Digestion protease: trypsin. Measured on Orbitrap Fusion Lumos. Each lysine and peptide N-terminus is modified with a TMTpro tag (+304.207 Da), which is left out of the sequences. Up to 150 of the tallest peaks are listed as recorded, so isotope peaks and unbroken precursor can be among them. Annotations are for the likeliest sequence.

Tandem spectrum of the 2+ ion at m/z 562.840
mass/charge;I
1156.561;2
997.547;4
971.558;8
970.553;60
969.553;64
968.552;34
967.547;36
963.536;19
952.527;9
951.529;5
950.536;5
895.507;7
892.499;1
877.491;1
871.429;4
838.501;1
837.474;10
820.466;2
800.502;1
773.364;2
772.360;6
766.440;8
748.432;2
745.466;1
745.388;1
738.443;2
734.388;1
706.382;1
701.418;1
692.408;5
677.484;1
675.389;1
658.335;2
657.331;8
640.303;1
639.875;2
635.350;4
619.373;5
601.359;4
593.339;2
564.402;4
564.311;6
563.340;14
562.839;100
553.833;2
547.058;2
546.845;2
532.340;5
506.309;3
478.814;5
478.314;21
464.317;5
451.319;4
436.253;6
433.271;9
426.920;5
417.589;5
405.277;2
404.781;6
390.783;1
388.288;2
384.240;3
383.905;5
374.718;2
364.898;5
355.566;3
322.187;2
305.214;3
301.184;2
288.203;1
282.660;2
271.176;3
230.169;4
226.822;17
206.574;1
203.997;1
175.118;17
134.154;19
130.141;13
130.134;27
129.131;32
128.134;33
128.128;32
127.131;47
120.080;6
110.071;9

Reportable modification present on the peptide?
No, there is none to report.

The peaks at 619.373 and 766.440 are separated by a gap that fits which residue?
The two peaks differ by 147.067; this matches phenylalanine (F), residue mass 147.068.

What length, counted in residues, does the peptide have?
It contains 7 residues.

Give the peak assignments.
175.118 y1, 288.203 y2, 506.309 y4, 593.339 y5, 692.408 y6, 433.271 b1, 532.340 b2, 619.373 b3, 766.440 b4, 837.474 b5, 271.176 y2-NH3, 601.359 b3-H2O, 748.432 b4-H2O, 405.277 a1, 738.443 a4, 553.833 p-H2O^2, 562.839 p^2, 120.080 imm F, 305.214 whole tag, 127.131 reporter ion, 128.128 reporter ion, 128.134 reporter ion, 129.131 reporter ion, 130.134 reporter ion, 130.141 reporter ion, 134.154 reporter ion, 563.340 p^2 13C

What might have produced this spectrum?
QVSFALR
Probability: 99%
Close rivals: -

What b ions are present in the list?
b1, b2, b3, b4 and b5.